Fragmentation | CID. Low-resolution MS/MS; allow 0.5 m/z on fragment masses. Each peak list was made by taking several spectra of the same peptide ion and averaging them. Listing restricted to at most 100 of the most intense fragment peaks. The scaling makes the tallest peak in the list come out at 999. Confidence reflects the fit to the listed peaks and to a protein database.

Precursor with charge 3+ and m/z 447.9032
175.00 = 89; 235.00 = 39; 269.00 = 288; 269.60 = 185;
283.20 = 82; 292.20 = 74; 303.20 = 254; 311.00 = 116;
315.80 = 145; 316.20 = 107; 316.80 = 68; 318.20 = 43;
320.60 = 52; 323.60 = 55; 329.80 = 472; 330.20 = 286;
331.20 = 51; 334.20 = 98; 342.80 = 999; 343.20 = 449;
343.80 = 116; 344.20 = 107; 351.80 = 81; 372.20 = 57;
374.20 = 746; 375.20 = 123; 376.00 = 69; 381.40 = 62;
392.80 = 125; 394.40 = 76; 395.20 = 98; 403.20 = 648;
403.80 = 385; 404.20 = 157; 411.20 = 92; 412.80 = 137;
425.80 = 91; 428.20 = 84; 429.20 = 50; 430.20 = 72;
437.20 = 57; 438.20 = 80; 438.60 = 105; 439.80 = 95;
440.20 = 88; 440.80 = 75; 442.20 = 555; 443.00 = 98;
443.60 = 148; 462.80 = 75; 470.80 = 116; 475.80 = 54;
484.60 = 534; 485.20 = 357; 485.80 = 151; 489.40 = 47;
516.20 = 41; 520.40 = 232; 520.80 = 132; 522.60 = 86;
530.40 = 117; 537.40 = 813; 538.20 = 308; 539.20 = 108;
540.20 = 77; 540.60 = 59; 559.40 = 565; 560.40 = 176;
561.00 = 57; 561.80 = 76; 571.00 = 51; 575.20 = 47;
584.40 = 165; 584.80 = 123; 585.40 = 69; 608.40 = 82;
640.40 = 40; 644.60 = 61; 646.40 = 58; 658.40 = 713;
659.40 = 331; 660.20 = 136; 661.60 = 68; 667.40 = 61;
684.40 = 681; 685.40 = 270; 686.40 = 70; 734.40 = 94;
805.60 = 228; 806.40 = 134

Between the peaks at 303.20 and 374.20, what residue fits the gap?
The distance between the peaks is 71.00, which fits the residue mass of alanine (A), 71.04.

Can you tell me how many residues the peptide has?
It contains 11 residues.

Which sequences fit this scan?
KAPDFVFYAQR - 99%

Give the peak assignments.
175.00: y1 | 303.20: y2 | 329.80: b6^2+ | 342.80: y5^2+ | 374.20: y3 | 375.20: y3 isotope | 403.20: b7^2+ | 442.20: p-H2O^3+ | 484.60: b8^2+ | 537.40: y4 | 559.40: b5 | 560.40: b5 isotope | 584.40: b10^2+ | 640.40: b6-H2O | 658.40: b6 | 659.40: b6 isotope | 684.40: y5 | 685.40: y5 isotope | 805.60: b7 | 806.40: b7 isotope